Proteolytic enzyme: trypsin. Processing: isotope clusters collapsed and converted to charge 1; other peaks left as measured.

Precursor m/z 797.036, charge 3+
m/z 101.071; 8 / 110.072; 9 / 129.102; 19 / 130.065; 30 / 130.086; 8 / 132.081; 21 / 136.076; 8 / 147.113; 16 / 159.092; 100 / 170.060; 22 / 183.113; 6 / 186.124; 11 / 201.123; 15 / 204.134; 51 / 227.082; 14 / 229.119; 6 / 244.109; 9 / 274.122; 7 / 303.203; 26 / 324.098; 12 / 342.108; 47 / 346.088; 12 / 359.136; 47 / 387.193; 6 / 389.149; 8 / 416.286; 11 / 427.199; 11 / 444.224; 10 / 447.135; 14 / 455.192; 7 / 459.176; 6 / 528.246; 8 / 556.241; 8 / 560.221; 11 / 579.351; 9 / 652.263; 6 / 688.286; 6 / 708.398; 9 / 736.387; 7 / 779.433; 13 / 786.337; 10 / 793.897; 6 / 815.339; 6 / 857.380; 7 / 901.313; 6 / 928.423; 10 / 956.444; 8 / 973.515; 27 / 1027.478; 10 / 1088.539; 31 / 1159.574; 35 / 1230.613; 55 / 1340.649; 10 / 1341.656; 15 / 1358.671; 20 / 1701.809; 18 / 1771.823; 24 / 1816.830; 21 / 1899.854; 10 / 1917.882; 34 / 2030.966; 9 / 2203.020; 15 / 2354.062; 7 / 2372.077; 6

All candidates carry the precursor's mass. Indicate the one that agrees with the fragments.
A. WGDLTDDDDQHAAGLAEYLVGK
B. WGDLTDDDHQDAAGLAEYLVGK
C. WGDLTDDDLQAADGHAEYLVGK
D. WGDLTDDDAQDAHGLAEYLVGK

Answer: C

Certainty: firm, 99%
Assigned peaks: imm(W) at 159.092, y12 at 1230.613, y2 at 204.134, b3 at 359.136, y11 at 1159.574, y18 at 1917.882, y10 at 1088.539, y9 at 973.515, y3 at 303.203, y17 at 1816.830, y13 at 1358.671, y1-H2O at 129.102, y16 at 1701.809, y1 at 147.113, DL-CO internal at 201.123, y21 at 2203.020, y13-NH3 at 1341.656, TDDD internal at 447.135, y7 at 779.433, DDD internal at 346.088, y2-H2O at 186.124, y4 at 416.286, y13-H2O at 1340.649, b2 at 244.109, y5 at 579.351, imm(H) at 110.072, y19 at 2030.966, y6 at 708.398, imm(Q) at 101.071, y1-NH3 at 130.086, imm(Y) at 136.076, y14²⁺ at 736.387, DDDL internal at 459.176, y15²⁺ at 793.897, DL internal at 229.119